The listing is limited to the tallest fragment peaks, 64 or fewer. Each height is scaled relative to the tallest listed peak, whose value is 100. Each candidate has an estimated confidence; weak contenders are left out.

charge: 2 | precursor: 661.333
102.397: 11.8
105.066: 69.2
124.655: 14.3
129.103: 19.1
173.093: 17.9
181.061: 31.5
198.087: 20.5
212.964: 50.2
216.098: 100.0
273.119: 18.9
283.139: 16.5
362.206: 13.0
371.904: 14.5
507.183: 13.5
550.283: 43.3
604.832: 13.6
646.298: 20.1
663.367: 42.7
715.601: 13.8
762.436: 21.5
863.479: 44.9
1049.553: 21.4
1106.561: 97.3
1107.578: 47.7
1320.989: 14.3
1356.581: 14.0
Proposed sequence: SQGGETVLSTSQK 99%
Modified residues: none
Share of listed intensity explained: 55%
Bond coverage: 7 of 12
Protein: Mitochondrial import inner membrane translocase subunit Tim21 (TIMM21, Q3SZV6)
Taxon: Bos taurus
What each peak is: 129.103 [y1-H2O] | 198.087 [b2-H2O] | 216.098 [b2] | 273.119 [b3] | 362.206 [y3] | 550.283 [y5] | 663.367 [y6] | 762.436 [y7] | 863.479 [y8] | 1049.553 [y10] | 1106.561 [y11]

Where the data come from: The biological source of the sample is Bos taurus. Sample conditions: strain: German Holstein; material: kidney cortex and medulla; medium: total mixed ration, 15% crude protein. Protease used: trypsin. Acquisition instrument: Q Exactive HF.